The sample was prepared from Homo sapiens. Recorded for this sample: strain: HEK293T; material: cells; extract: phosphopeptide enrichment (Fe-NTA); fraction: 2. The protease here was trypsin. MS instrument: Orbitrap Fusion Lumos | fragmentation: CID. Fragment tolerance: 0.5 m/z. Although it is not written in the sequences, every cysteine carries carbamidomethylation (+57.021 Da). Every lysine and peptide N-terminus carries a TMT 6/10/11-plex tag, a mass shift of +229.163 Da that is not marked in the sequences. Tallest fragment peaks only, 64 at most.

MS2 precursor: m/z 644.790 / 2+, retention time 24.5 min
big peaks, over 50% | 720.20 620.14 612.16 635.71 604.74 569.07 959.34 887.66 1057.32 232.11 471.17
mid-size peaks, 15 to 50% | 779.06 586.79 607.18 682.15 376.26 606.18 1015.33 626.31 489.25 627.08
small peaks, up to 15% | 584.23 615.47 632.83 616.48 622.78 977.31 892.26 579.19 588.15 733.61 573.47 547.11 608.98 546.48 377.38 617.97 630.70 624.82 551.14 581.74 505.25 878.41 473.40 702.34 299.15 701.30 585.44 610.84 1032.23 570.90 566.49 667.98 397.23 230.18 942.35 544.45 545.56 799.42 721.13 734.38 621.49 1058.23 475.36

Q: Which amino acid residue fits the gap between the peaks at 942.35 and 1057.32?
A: The gap is 114.97, which matches aspartate (D), residue mass 115.03.

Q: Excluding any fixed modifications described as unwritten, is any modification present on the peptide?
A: Yes (phosphorylation on S1).

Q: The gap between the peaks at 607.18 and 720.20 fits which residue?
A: Here the gap is 113.02, a match for leucine or isoleucine (L/I) with its residue mass of 113.08.

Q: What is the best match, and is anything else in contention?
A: S(+79.97)GDLPYDGR
How sure: secure
Other possibilities: none

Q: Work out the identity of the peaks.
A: {"232.11": "y2", "397.23": "b1", "471.17": "b3-98", "551.14": "b3-18", "569.07": "b3", "584.23": "b4-98", "607.18": "y5", "635.71": "precursor-18(2+)", "682.15": "b4", "720.20": "y6", "721.13": "y6 isotope", "892.26": "y8", "942.35": "b6", "959.34": "b7-98", "1057.32": "b7", "1058.23": "b7 isotope"}